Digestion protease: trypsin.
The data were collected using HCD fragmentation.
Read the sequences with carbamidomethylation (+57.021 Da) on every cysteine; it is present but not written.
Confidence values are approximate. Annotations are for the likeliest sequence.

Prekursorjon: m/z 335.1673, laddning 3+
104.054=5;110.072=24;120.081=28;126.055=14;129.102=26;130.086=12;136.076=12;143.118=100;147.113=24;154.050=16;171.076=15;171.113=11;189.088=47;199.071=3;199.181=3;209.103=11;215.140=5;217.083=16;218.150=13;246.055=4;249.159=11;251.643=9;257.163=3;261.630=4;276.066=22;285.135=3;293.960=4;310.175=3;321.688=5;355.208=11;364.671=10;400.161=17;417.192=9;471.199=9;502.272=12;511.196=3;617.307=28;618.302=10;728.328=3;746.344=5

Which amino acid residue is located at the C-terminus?
K (lysine).

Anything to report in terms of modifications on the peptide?
No modifications to list.

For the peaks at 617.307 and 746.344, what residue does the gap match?
Spacing 129.037 -> glutamate (E), residue mass 129.043.

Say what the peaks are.
147.113 (y1 +K) | 218.150 (y2 +A) | 355.208 (y3 +H) | 502.272 (y4 +F) | 251.643 (y4 2+) | 617.307 (y5 +D) | 746.344 (y6 +E) | 417.192 (y7 2+ +S) | 171.113 (b2 +GL) | 129.102 (y1-H2O) | 130.086 (y1-NH3) | 728.328 (y6-H2O) | 364.671 (y6-H2O 2+) | 143.118 (a2) | 189.088 (internal SE-CO) | 199.071 (internal SE-H2O) | 209.103 (internal HA) | 217.083 (internal SE) | 285.135 (internal FH) | 400.161 (internal DFH) | 471.199 (internal DFHA) | 110.072 (imm H) | 120.081 (imm F)

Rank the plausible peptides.
1. GLSEDFHAK: 0.99